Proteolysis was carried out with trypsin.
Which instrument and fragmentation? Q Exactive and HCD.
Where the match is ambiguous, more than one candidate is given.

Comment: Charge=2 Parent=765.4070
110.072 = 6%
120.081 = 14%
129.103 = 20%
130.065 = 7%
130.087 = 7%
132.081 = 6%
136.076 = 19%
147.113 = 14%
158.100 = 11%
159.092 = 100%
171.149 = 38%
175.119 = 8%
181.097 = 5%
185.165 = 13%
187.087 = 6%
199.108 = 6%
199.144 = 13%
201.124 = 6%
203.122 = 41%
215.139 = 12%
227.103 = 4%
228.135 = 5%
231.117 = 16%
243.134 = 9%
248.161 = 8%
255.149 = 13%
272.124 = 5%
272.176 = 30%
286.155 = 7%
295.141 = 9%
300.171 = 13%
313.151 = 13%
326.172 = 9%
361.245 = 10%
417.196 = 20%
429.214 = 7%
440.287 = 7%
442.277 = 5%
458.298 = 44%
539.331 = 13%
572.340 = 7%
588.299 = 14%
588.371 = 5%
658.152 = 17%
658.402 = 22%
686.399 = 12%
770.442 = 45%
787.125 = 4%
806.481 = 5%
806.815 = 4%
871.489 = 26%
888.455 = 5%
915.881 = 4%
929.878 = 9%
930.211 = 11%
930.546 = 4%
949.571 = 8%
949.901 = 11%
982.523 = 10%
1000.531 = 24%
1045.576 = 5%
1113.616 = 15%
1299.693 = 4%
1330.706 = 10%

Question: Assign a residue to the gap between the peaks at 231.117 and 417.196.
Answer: The residue mass of tryptophan (W) is 186.079, which matches the gap of 186.079.

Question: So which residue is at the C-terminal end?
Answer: Lysine (K).

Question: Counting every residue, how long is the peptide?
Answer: Residues: 13.

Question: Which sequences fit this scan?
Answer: MVWIETPTNPTLK (99%)

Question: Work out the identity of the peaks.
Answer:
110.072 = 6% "?"
120.081 = 14% "?"
129.103 = 20% "y(1)-H2O"
130.065 = 7% "?"
130.087 = 7% "y(1)-NH3"
132.081 = 6% "?"
136.076 = 19% "?"
147.113 = 14% "y(1)"
158.100 = 11% "?"
159.092 = 100% "imm(W)"
171.149 = 38% "?"
175.119 = 8% "?"
181.097 = 5% "int. TP-H2O"
185.165 = 13% "?"
187.087 = 6% "?"
199.108 = 6% "int. TP"
199.144 = 13% "?"
201.124 = 6% "?"
203.122 = 41% "a(2)"
215.139 = 12% "int. TL"
227.103 = 4% "?"
228.135 = 5% "?"
231.117 = 16% "b(2)"
243.134 = 9% "int. IE"
248.161 = 8% "?"
255.149 = 13% "?"
272.124 = 5% "?"
272.176 = 30% "int. WI-CO"
286.155 = 7% "int. VW"
295.141 = 9% "int. PTN-H2O"
300.171 = 13% "int. WI"
313.151 = 13% "int. PTN"
326.172 = 9% "?"
361.245 = 10% "y(3)"
417.196 = 20% "b(3)"
429.214 = 7% "int. WIE"
440.287 = 7% "y(4)-H2O"
442.277 = 5% "?"
458.298 = 44% "y(4)"
539.331 = 13% "?"
572.340 = 7% "y(5)"
588.299 = 14% "?"
588.371 = 5% "?"
658.152 = 17% "?"
658.402 = 22% "?"
686.399 = 12% "?"
770.442 = 45% "y(7)"
787.125 = 4% "?"
806.481 = 5% "?"
806.815 = 4% "?"
871.489 = 26% "y(8)"
888.455 = 5% "?"
915.881 = 4% "?"
929.878 = 9% "?"
930.211 = 11% "?"
930.546 = 4% "?"
949.571 = 8% "?"
949.901 = 11% "?"
982.523 = 10% "y(9)-H2O"
1000.531 = 24% "y(9)"
1045.576 = 5% "?"
1113.616 = 15% "y(10)"
1299.693 = 4% "y(11)"
1330.706 = 10% "?"